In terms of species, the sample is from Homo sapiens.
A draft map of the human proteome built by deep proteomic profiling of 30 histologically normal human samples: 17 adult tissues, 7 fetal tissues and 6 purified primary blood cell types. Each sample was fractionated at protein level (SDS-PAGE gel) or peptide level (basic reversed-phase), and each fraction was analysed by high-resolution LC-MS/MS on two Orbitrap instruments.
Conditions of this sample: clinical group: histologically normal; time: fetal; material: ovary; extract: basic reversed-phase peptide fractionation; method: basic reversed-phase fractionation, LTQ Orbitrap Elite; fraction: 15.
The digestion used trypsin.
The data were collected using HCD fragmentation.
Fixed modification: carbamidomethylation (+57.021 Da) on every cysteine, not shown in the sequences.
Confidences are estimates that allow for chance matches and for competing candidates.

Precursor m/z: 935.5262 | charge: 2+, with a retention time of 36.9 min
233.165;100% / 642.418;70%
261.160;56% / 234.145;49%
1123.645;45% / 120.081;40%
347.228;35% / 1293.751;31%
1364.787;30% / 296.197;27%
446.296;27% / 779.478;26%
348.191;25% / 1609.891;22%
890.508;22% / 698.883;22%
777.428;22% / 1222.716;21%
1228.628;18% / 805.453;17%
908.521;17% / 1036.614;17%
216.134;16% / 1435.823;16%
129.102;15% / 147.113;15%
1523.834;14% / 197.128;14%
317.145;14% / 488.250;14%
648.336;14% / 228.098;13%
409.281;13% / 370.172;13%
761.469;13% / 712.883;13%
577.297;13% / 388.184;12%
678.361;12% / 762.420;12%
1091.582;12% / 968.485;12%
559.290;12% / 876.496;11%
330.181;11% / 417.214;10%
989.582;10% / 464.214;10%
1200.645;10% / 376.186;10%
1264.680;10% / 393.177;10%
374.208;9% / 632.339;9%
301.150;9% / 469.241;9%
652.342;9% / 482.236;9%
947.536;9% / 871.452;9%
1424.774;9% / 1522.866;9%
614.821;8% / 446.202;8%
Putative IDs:
#1 FLSSAAAVSKEHPVVISK, probability 99%
Elemental formula: C85H140N22O25
Calculated monoisotopic mass: 1869.0360 Da
Explained intensity: 80%
Bond coverage: 15 of 17
Neutral mass: 1869.038 Da
Residues whose order the peaks leave open: F1-L2, P13-V14
Marked peaks: y(1) +K (147.113), y(2) +S (234.145), y(3) +I (347.228), y(4) +V (446.296), y(6) +PV (642.418), y(7) +H (779.478), y(8) +E (908.521), y(9) +K (1036.614), y(10) +S (1123.645), y(11) +V (1222.716), y(12) +A (1293.751), y(13) +A (1364.787), y(14) +A (1435.823), y(15) +S (1522.866), y(16) +S (1609.891), y(16)^2 (805.453), b(2) +FL (261.160), b(3) +S (348.191), b(6) +SAA (577.297), b(7) +A (648.336), b(11) (1091.582), b(12) +H (1228.628), b(12)^2 (614.821), b(14)^2 +PV (712.883), b(15) +V (1523.834), b(15)^2 (762.420), y(1)-H2O (129.102), y(2)-H2O (216.134), y(7)-H2O (761.469), y(8)-H2O (890.508), b(3)-H2O (330.181), b(4)-H2O (417.214), b(5)-H2O (488.250), b(6)-H2O (559.290), a(2) (233.165), int PV (197.128), int PVV (296.197), int SAAA (301.150), int SSAA (317.145), int PVVI (409.281), int SKEH (482.236), imm. F (120.081)